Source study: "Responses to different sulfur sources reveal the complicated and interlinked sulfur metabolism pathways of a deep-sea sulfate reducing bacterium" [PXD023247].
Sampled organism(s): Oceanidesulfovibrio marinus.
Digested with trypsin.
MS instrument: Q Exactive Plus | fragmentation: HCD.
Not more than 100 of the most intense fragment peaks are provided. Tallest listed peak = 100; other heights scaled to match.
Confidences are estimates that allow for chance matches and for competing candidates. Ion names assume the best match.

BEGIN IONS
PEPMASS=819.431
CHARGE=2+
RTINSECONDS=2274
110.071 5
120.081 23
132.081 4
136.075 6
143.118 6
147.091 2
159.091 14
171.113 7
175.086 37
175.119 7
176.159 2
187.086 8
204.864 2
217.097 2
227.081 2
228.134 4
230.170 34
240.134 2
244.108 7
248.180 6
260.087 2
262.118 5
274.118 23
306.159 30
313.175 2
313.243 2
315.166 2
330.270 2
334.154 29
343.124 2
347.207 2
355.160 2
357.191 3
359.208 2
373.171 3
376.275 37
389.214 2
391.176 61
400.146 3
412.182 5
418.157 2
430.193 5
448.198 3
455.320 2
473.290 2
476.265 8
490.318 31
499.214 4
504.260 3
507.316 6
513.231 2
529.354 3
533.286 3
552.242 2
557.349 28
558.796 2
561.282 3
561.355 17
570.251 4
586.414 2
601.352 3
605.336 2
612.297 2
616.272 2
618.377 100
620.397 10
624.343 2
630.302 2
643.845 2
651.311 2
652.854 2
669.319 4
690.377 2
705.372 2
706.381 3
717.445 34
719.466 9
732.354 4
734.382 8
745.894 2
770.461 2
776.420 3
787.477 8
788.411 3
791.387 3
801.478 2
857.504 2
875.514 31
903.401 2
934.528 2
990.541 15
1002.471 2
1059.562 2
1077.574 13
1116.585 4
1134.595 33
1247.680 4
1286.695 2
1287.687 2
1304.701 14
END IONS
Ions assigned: 376.275 [y1], 490.318 [y2], 561.355 [y3], 618.377 [y4], 717.445 [y5], 875.514 [y7], 990.541 [y8], 1077.574 [y9], 1134.595 [y10], 1247.680 [y11], 624.343 [y11²⁺], 1304.701 [y12], 652.854 [y12²⁺], 745.894 [y13²⁺], 334.154 [b2], 391.176 [b3], 504.260 [b4], 561.282 [b5], 473.290 [y2-NH3], 601.352 [y4-NH3], 857.504 [y7-H2O], 1059.562 [y9-H2O], 1116.585 [y10-H2O], 558.796 [y10-H2O²⁺], 1286.695 [y12-H2O], 643.845 [y12-H2O²⁺], 630.302 [b6-H2O], 903.401 [b9-H2O], 1002.471 [b10-H2O], 306.159 [a2], 476.265 [a4], 533.286 [a5], 143.118 [int(GL-CO)], 171.113 [int(GL)], 228.134 [int(GLG)], 244.108 [int(WG)], 260.087 [int(GSD)], 315.166 [int(GLGS)], 357.191 [int(WGL)], 373.171 [int(LGSD)], 120.081 [imm F], 159.091 [imm W], 230.170 [tag ion], 1287.687 [y12-H2O 13C]
Top candidate: FWGLGSDGTVGANK[+229.1629]
Confidence in the match: high
Molecular formula: C71[13C]4H113N18[15N]O22 | Cleavages seen: 12 of 13 | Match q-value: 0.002 | Observed mass: 1636.847 Da | Order not shown by the fragments: G8-T9